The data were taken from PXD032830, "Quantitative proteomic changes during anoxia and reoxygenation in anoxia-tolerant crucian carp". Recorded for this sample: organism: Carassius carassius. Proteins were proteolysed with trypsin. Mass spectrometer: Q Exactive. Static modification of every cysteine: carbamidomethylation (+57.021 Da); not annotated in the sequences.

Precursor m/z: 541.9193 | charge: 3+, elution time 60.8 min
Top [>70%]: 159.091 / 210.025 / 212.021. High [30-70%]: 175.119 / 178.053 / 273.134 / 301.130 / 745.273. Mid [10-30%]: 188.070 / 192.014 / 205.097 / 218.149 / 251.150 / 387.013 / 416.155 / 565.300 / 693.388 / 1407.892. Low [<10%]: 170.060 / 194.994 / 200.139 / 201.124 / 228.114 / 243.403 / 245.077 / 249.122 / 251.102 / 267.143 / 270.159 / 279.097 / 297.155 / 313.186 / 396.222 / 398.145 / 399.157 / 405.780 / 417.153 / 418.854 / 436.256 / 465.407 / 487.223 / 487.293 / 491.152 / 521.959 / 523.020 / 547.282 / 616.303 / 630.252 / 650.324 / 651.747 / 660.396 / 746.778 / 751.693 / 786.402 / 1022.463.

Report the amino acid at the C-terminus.
Lysine, written K.

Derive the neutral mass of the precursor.
Subtract 1.00728 from the m/z and multiply the result by 3: 1622.736 Da.

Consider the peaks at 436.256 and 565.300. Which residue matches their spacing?
A difference of 129.044 is observed; it matches glutamate (E), residue mass 129.043.

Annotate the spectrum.
218.149 [y2] | 436.256 [y4] | 565.300 [y5] | 693.388 [y6] | 301.130 [b2] | 416.155 [b3] | 630.252 [b5] | 745.273 [b6] | 200.139 [y2-H2O] | 201.124 [y2-NH3] | 547.282 [y5-H2O] | 398.145 [b3-H2O] | 273.134 [a2] | 159.091 [immonium W]

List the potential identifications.
* HYDVDDWKEFAAK (almost certain)

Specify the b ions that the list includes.
b2, b3, b5 and b6.

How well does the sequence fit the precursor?
Calculation gives m/z 541.9195, hence an error of -0.3 ppm.

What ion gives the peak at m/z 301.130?
At m/z 301.130: b2, corresponding to the first 2 residues (HY), charge 1+.

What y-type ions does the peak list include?
y2, y4, y5 and y6.